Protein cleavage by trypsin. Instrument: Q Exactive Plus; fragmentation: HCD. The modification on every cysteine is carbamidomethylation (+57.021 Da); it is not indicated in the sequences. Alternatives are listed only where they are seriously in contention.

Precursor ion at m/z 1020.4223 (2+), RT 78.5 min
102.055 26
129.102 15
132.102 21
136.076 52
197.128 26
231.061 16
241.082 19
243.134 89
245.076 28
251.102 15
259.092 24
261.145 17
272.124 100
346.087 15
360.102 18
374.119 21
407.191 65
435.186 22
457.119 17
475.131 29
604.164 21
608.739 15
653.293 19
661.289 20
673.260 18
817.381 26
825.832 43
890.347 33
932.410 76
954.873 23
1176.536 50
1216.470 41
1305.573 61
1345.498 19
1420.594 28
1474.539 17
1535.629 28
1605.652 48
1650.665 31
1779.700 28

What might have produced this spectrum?
VGDYPERDPFEDDDEEI (very high)

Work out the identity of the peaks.
102.055 imm. E, 129.102 a2, 132.102 y1, 136.076 imm. Y, 231.061 internal DD, 241.082 internal EE-H2O, 243.134 y2-H2O, 245.076 internal ED, 259.092 internal EE, 261.145 y2, 272.124 b3, 346.087 internal DDD, 360.102 internal EDD, 374.119 internal DEE, 407.191 a4, 435.186 b4, 475.131 internal EDDD, 653.293 b11++, 661.289 b6, 817.381 b7, 825.832 b14++, 890.347 b15++, 932.410 b8, 954.873 b16++, 1176.536 b10, 1305.573 b11, 1420.594 b12, 1535.629 b13, 1605.652 y13, 1650.665 b14, 1779.700 b15

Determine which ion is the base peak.
m/z 272.124 represents b3, namely the first 3 residues (VGD), charge 1+.

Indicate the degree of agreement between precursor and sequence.
With a calculated m/z of 1020.4213, the error comes to +1.0 ppm.

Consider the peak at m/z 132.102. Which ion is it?
The peak at m/z 132.102 is assigned to y1, which represents the last residue (I), charge 1+.